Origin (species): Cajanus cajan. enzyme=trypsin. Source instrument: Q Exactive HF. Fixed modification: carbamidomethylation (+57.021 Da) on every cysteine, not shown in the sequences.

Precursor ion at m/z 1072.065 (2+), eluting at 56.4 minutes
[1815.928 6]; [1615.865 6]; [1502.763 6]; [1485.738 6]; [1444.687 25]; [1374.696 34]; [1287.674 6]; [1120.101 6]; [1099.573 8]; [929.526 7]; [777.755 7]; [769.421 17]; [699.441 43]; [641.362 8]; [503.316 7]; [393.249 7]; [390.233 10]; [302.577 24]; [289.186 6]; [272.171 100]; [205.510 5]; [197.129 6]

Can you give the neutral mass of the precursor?
Multiplying (m/z − 1.00728) by 2 gives a neutral mass of 2142.115 Da.

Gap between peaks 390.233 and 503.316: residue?
The peaks are 113.083 apart, matching leucine or isoleucine (L/I) with residue mass 113.084.

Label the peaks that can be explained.
y3 +AAK	289.19
y4 +T	390.23
y5 +L	503.32
y7 +PV	699.44
y9 +TE	929.53
y13	1287.67
y14 +S	1374.70
y15 +Q	1502.76
y16 +L	1615.87
y18 +EA	1815.93
b6	641.36
b7 +Q	769.42
b11	1099.57
b14 +DTE	1444.69
y15-NH3	1485.74
int PV	197.13

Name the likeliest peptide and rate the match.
{"KAQEALQSSGVDTEPVLTAAK": "secure"}